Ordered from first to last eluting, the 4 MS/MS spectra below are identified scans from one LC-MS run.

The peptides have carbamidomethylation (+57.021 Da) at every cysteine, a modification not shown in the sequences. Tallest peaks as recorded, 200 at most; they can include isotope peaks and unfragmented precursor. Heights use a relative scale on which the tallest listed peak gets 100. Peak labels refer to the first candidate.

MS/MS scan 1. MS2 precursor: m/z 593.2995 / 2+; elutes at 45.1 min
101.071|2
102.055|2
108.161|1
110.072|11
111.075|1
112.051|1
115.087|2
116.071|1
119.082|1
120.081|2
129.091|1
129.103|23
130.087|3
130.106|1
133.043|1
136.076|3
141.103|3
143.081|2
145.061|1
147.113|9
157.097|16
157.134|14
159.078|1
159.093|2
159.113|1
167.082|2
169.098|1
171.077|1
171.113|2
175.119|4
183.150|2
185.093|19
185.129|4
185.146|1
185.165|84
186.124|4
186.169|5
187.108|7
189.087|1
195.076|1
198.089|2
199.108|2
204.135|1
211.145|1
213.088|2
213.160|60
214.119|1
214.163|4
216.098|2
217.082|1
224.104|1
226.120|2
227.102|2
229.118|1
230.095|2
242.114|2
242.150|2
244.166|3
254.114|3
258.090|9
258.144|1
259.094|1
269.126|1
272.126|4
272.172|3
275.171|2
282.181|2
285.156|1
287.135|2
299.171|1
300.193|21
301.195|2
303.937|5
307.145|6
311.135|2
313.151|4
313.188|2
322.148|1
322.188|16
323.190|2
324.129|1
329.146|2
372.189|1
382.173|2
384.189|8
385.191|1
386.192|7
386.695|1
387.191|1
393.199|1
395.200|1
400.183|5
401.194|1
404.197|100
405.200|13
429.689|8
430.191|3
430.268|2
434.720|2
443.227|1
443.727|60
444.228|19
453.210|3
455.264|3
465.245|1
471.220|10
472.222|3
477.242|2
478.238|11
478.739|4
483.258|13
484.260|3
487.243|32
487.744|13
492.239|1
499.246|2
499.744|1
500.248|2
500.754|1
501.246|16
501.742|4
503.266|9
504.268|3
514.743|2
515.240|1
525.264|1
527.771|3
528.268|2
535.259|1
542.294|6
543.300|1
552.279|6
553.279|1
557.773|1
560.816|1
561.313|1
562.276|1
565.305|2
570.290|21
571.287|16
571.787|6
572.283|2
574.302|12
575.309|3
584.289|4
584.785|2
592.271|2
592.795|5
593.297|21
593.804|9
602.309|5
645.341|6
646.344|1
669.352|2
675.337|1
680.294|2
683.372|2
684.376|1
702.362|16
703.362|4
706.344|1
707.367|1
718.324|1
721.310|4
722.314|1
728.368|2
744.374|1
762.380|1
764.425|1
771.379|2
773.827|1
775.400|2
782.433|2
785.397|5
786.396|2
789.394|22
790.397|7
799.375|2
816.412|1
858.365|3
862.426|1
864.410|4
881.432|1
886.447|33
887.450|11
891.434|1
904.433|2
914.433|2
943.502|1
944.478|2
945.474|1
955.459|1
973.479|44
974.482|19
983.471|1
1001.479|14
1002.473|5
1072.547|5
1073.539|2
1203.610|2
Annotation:
175.119,y1 +R
322.188,y2 +F
565.305,y4 +KD
728.368,y5 +Y
785.397,y6 +G
393.199,y6++
914.433,y7 +E
1001.479,y8 +S
501.246,y8++
557.773,y9++ +I
185.129,b2 +AI
864.410,b8
384.189,y6-H2O++
983.471,y8-H2O
492.239,y8-H2O++
157.134,a2
244.166,a3
584.289,precursor-H2O++
593.297,precursor++
102.055,imm(E)
120.081,imm(F)
136.076,imm(Y)
323.190,y2 isotope
593.804,precursor++ isotope
786.396,y6 isotope
Proposed peptides:
1. AISEGYKDFR | good
Monoisotopic mass: 1184.5826 Da

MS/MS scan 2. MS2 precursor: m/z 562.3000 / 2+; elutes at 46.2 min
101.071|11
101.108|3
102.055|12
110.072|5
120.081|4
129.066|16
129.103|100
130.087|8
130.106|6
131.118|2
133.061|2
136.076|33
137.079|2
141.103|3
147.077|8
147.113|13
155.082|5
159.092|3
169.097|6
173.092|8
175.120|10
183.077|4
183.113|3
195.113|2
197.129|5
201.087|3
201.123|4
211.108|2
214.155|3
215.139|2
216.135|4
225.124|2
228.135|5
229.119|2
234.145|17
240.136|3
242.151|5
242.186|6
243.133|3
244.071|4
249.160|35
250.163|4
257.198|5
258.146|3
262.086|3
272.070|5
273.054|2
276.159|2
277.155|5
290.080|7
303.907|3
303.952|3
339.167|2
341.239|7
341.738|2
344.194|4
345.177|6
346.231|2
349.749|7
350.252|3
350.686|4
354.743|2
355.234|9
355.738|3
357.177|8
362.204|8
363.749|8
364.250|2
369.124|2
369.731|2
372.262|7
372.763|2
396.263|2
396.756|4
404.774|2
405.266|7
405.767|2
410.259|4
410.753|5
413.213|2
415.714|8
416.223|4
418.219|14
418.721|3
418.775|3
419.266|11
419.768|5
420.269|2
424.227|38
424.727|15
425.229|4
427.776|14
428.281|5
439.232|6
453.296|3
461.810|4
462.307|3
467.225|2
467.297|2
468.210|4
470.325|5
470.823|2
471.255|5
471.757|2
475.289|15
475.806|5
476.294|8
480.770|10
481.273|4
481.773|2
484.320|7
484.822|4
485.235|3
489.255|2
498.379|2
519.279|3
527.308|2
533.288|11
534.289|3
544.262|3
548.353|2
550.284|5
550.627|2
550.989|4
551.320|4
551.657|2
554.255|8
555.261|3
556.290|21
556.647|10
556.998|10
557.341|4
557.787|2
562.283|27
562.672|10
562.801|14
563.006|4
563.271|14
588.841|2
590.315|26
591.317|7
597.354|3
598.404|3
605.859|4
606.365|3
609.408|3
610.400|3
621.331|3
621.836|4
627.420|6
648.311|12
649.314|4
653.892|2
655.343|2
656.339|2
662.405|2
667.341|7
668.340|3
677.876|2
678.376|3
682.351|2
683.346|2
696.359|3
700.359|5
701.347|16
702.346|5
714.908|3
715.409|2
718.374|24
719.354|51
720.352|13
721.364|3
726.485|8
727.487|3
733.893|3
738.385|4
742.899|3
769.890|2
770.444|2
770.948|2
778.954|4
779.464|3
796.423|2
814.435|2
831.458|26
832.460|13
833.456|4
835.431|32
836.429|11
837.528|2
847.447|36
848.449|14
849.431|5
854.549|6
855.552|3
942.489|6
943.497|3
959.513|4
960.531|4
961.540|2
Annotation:
175.120,y1 +R
533.288,y4 +NMI
648.311,y5 +D
719.354,y6 +A
847.447,y7 +K
424.227,y7++
960.531,y8 +L
480.770,y8++
277.155,b2 +YL
701.347,y6-H2O
415.714,y7-NH3++
249.160,a2
101.108,imm(K)
136.076,imm(Y)
137.079,imm(Y) isotope
250.163,a2 isotope
424.727,y7++ isotope
425.229,y7++ 2nd isotope
481.273,y8++ isotope
481.773,y8++ 2nd isotope
534.289,y4 isotope
649.314,y5 isotope
702.346,y6-H2O isotope
720.352,y6 isotope
848.449,y7 isotope
961.540,y8 isotope
Proposed peptides:
1. YLKADNMIR | firm
Monoisotopic mass: 1122.5856 Da
Likely also present: ECPAIDYTR, 2+, precursor 562.76. Ions: b2 290.080, y3 439.232, y4 554.255, y5 667.341, y7 835.431

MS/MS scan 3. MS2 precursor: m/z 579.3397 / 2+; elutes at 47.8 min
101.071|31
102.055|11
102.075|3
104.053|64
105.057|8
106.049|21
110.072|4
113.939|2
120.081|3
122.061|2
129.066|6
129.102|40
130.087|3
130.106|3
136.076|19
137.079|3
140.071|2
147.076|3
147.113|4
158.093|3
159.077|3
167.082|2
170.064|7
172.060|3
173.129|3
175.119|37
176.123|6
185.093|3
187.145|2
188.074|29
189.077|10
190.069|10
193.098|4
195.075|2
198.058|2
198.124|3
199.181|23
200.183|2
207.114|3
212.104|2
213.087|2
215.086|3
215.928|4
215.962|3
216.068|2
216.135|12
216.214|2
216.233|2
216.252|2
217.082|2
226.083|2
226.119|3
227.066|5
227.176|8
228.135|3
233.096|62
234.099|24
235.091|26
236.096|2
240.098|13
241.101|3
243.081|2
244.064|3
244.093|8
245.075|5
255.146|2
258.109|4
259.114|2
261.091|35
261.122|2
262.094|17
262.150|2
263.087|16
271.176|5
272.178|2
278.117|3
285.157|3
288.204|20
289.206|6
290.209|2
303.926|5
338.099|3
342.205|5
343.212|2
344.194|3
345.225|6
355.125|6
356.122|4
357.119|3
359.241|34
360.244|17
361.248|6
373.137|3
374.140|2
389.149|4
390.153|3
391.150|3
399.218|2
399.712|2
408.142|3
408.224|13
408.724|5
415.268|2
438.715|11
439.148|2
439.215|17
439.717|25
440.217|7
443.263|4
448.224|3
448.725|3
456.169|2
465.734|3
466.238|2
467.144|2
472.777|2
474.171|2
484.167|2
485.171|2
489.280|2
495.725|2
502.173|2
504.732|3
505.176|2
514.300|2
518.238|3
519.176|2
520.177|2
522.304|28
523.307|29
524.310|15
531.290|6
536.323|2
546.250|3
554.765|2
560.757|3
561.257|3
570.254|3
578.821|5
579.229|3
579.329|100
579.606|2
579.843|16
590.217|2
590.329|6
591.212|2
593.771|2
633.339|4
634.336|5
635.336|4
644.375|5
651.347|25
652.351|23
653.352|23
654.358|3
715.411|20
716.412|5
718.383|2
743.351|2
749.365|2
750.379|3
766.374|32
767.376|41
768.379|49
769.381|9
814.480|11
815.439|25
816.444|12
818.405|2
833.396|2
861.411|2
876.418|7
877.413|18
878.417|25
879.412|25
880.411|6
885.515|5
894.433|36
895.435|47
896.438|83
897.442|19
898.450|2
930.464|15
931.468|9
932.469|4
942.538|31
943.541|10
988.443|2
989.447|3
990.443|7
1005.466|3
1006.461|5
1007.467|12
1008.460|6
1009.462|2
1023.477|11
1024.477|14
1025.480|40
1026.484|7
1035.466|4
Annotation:
175.119,y1 +R
345.225,y3 +AV
531.290,y5 +AD
644.375,y6 +I
715.411,y7 +A
814.480,y8 +V
885.515,y9 +A
942.538,y10 +G
216.135,b2 +SK
344.194,b4 +GA
443.263,b5 +V
514.300,b6 +A
158.093,y1-NH3
198.124,b2-H2O
255.146,b3-H2O
415.268,a5
176.123,y1 isotope
716.412,y7 isotope
943.541,y10 isotope
Proposed peptides:
1. SKGAVAIADAVR | good
Monoisotopic mass: 1156.6564 Da
Likely also present: MEQDEYALR, 2+, precursor 577.76. Ions: b2 261.091, y2 288.204, y3 359.241, b3 389.149, y4 522.304, y5 651.347, y6 766.374, y7 894.433, y8 1023.477

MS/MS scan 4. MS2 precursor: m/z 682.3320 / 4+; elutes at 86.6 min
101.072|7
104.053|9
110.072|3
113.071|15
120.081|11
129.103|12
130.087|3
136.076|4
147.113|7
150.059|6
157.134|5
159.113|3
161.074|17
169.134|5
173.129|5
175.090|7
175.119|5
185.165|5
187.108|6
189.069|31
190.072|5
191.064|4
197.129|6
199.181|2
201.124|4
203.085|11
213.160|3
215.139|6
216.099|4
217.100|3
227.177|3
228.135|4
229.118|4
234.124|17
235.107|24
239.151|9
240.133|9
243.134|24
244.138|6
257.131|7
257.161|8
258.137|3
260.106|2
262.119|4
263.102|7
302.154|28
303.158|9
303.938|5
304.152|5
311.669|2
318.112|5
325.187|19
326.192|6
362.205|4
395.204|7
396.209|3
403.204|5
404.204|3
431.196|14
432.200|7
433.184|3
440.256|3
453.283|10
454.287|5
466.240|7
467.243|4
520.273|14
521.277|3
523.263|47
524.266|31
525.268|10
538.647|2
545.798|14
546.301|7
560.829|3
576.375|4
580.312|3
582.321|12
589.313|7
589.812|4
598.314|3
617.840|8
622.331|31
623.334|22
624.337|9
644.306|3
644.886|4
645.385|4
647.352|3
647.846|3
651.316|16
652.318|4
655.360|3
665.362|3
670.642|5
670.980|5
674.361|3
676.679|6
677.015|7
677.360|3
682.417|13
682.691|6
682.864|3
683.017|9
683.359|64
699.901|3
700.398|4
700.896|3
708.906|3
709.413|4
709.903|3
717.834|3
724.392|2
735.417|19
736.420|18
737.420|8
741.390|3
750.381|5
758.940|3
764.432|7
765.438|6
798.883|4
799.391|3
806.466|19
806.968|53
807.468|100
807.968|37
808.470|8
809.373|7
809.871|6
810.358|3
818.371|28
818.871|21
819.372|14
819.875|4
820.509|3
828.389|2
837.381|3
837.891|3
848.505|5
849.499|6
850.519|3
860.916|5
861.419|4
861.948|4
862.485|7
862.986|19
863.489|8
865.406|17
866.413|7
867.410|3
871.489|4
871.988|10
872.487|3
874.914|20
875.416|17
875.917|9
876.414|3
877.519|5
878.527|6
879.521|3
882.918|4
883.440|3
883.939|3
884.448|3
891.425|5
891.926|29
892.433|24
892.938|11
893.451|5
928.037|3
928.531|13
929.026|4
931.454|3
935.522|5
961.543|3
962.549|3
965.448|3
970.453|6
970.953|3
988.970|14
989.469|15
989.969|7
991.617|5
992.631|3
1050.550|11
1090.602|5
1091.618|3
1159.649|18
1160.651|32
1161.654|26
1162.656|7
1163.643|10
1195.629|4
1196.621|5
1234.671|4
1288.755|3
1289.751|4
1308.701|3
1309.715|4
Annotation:
147.113,y1 +K
362.205,y3 +SQ
520.273,y5 +SA
651.316,y6 +M
750.381,y7 +V
865.406,y8 +D
644.306,b11++
717.834,b12++ +F
818.371,b14++ +SN
874.914,b15++ +I
931.454,b16++ +L
988.970,b17++ +D
129.103,y1-H2O
130.087,y1-NH3
257.161,y2-H2O
809.373,b14-H2O++
101.072,imm(Q)
104.053,imm(M)
110.072,imm(H)
120.081,imm(F)
521.277,y5 isotope
652.318,y6 isotope
809.871,b14-H2O++ isotope
818.871,b14++ isotope
819.372,b14++ 2nd isotope
819.875,b14++ 3rd isotope
866.413,y8 isotope
867.410,y8 2nd isotope
875.416,b15++ isotope
875.917,b15++ 2nd isotope
876.414,b15++ 3rd isotope
989.469,b17++ isotope
989.969,b17++ 2nd isotope
Proposed peptides:
1. ATMTQTEHHHLFSNILDVMSASQK | good
Monoisotopic mass: 2725.2952 Da

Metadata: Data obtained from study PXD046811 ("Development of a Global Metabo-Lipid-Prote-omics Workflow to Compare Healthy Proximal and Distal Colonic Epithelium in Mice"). The sample is from Mus musculus. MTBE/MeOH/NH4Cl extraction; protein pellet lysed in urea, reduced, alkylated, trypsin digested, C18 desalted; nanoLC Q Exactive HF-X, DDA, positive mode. Recorded for this sample: genotype: wild type; health: healthy. Proteins were digested with trypsin. Run on Q Exactive HF-X, fragmented with HCD.